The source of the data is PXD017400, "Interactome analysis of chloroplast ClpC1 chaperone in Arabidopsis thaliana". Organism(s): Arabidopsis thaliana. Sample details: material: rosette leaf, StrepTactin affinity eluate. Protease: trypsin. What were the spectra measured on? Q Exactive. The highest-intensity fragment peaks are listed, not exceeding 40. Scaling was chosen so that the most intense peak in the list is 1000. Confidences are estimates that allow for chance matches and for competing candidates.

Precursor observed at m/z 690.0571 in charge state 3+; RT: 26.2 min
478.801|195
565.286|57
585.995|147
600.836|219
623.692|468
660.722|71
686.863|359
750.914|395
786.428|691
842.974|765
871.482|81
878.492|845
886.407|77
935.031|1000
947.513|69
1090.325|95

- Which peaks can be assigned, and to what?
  {"y17++": 935.03, "y16++": 878.49, "y15++": 842.97, "y14++": 786.43, "y17+++": 623.69, "y13++": 750.91, "y12++": 686.86, "y10++": 600.84, "y8++": 478.80, "y16+++": 586.00, "b18++": 947.51}

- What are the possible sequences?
  AQLALAKGDEDLAREALKR
Match probability: 0.99